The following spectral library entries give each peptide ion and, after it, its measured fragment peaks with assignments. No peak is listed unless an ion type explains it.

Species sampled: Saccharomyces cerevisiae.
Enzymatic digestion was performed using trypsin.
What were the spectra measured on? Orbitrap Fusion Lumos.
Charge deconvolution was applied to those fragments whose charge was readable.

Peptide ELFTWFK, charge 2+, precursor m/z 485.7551
841.460	8 "y6"
728.377	100 "y5"
710.367	15 "y5-H2O"
581.309	96 "y4"
480.261	60 "y3"
473.240	9 "b4-H2O"
435.203	11 "int. FTW"
417.193	19 "int. FTW-H2O"
372.193	8 "b3-H2O"
364.693	8 "y5 2+"
334.155	5 "int. WF"
306.160	15 "int. WF-CO"
294.182	85 "y2"
288.135	27 "int. TW"
276.172	9 "y2-H2O"
249.124	12 "int. FT"
243.134	9 "b2"
231.113	6 "int. FT-H2O"
225.123	13 "b2-H2O"
221.129	18 "int. FT-CO"
215.139	77 "a2"
Reliability: almost certain

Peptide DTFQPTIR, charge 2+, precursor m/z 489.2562
761.431	35 "y6"
744.404	3 "y6-NH3"
614.363	26 "y5"
597.337	12 "y5-NH3"
596.353	5 "y5-H2O"
486.304	100 "y4"
469.277	5 "y4-NH3"
468.294	4 "y4-H2O"
389.251	3 "y3"
346.140	12 "b3-H2O"
298.679	5 "y5-H2O 2+"
276.134	14 "int. FQ"
217.082	9 "b2"
215.139	3 "int. TI"
199.071	4 "b2-H2O"
189.087	15 "a2"
Reliability: almost certain

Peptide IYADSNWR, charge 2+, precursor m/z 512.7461
911.401	51 "y7"
748.338	100 "y6"
731.310	2 "y6-NH3"
677.301	22 "y5"
562.274	31 "y4"
344.171	2 "y2-NH3"
277.155	11 "b2"
249.160	40 "a2"
Reliability: almost certain

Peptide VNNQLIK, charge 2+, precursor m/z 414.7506
729.426	100 "y6"
712.400	32 "y6-NH3"
615.383	33 "y5"
598.357	6 "y5-NH3"
501.340	6 "y4"
484.314	5 "y4-NH3"
470.236	32 "int. NNQL"
373.282	11 "y3"
357.152	30 "int. NNQ"
356.192	24 "int. NQL"
260.197	14 "y2"
214.118	12 "b2"
197.092	12 "b2-NH3"
186.123	5 "a2"
Reliability: almost certain

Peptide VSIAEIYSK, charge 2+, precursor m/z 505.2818
910.489	78 "y8"
892.479	6 "y8-H2O"
823.457	57 "y7"
710.373	100 "y6"
639.336	30 "y5"
621.325	5 "y5-H2O"
510.293	18 "y4"
477.235	5 "int. AEIY"
401.204	8 "int. SIAE"
397.209	31 "y3"
314.172	17 "int. IAE"
282.182	12 "b3-H2O"
234.145	16 "y2"
201.124	6 "int. SI"
201.087	5 "int. AE"
187.108	22 "b2"
185.129	6 "int. IA"
Reliability: almost certain